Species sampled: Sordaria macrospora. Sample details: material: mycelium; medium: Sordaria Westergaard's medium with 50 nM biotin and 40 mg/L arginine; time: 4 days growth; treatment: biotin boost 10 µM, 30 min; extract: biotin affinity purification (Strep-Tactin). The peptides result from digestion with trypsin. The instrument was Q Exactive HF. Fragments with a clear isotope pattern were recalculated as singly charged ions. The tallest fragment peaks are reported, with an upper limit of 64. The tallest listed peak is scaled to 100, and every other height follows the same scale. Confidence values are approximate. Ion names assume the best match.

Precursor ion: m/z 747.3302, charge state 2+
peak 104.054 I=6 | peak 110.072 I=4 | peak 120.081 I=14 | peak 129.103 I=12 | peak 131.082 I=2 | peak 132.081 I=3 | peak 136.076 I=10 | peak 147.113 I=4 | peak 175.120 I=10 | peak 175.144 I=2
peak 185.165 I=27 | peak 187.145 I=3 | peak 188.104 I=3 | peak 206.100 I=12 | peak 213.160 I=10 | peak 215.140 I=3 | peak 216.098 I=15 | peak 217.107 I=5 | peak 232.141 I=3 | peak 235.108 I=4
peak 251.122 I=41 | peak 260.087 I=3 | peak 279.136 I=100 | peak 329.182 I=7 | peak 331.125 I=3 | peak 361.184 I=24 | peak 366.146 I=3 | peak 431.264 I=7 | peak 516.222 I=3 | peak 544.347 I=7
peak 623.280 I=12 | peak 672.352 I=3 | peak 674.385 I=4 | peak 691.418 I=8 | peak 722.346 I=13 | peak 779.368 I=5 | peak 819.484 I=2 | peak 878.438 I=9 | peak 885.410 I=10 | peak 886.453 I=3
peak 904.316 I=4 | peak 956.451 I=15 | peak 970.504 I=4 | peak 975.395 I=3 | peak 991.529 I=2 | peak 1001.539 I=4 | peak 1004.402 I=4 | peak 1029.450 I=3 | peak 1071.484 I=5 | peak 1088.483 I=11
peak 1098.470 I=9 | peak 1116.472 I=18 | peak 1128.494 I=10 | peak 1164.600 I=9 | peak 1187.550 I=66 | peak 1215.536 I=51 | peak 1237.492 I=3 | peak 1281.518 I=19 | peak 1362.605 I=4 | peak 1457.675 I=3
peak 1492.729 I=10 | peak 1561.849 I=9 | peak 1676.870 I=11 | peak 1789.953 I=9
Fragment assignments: 175.120 [y1 +R]; 361.184 [y3 +GE]; 623.280 [y5 +FD]; 722.346 [y6 +V]; 885.410 [y7 +Y]; 956.451 [y8 +A]; 1071.484 [y9 +D]; 1128.494 [y10 +G]; 1215.536 [y11 +S]; 1362.605 [y12 +F]; 366.146 [b3 +MFS]; 251.122 [a2]; 260.087 [internal SGD]; 331.125 [internal SGDA]; 104.054 [imm. M]; 120.081 [imm. F]; 136.076 [imm. Y]
Match: MFSGDAYVFDGER (probable)
PTMs: none | Molecular formula: C66H92N16O22S | Precursor mass error: +11.1 ppm | Bonds covered: 10 of 12